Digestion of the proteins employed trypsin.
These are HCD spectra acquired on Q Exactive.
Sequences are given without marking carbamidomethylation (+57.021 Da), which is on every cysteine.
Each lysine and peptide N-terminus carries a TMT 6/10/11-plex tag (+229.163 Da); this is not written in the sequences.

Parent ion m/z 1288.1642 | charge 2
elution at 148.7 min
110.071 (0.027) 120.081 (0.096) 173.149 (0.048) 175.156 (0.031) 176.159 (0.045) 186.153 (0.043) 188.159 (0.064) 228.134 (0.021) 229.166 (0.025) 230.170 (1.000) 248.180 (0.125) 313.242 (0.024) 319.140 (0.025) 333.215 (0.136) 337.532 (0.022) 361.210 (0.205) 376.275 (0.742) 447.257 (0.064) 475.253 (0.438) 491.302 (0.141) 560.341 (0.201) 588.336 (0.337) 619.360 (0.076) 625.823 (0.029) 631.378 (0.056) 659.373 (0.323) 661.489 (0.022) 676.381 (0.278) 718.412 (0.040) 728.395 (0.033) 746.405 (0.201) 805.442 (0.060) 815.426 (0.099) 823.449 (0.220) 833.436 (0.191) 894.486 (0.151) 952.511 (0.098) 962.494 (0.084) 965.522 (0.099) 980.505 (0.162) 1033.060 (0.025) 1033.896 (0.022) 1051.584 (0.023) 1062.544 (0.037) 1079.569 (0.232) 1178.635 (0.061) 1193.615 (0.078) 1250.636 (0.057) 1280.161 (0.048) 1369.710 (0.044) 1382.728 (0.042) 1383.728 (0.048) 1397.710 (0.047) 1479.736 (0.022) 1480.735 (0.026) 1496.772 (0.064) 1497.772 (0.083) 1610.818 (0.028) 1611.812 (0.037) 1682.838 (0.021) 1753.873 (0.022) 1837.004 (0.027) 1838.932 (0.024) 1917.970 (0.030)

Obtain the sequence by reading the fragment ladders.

Precursor m/z 1288.1642 at 2+ works out to 2574.314 Da neutral mass.

y ions in order from the C-terminus, measured from water plus a proton (19.018):
y1 376.275: +357.257 = K(+229.16)
y2 491.302: +115.027 = D
y3 619.360: +128.058 = Q
y4 676.381: +57.021 = G
y5 823.449: +147.068 = F
y6 894.486: +71.037 = A
y7 965.522: +71.036 = A
y9 1178.635: +213.113 = tentatively G + R, or N + V, order unknown
y11 1382.728: +204.093 = tentatively F + G, order unknown
From the final y ion to the whole peptide (MH+): 1192.59 = a gap of unknown composition

b series, N-terminal residue first, counted from a proton (1.007):
b1 361.210: +360.203 = M with the terminal +229.16
b2 475.253: +114.043 = N
b3 588.336: +113.083 = L/I
b4 659.373: +71.037 = A
b5 746.405: +87.032 = S
b6 833.436: +87.031 = S
b7 980.505: +147.069 = F
b8 1079.569: +99.064 = V
b9 1193.615: +114.046 = N
b10 1250.636: +57.021 = G
b11 1397.710: +147.074 = F
b12 1496.772: +99.062 = V
b13 1610.818: +114.046 = N

It matches MNLASSFVNGFVNAAFGQDK, which is 2574.331 Da by calculation. The masses do not tell L from I, so that choice is not read from the ladders.

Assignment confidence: 90%
Fragment matches: 120.081 -> F immonium; 228.134 -> internal NL; 230.170 -> cleaved tag; 319.140 -> internal NGF; 333.215 -> a1; 361.210 -> b1; 376.275 -> y1; 447.257 -> a2; 475.253 -> b2; 491.302 -> y2; 560.341 -> a3; 588.336 -> b3; 619.360 -> y3; 631.378 -> a4; 659.373 -> b4; 676.381 -> y4; 718.412 -> a5; 728.395 -> b5-H2O; 746.405 -> b5; 805.442 -> y5-H2O; 815.426 -> b6-H2O; 823.449 -> y5; 833.436 -> b6; 894.486 -> y6; 952.511 -> a7; 962.494 -> b7-H2O; 965.522 -> y7; 980.505 -> b7; 1051.584 -> a8; 1062.544 -> b8-NH3; 1079.569 -> b8; 1178.635 -> y9; 1193.615 -> b9; 1250.636 -> b10; 1369.710 -> a11; 1382.728 -> y11; 1383.728 -> y11 13C; 1397.710 -> b11; 1479.736 -> b12-NH3; 1480.735 -> b12-NH3 13C; 1496.772 -> b12; 1497.772 -> b12 13C; 1610.818 -> b13; 1611.812 -> b13 13C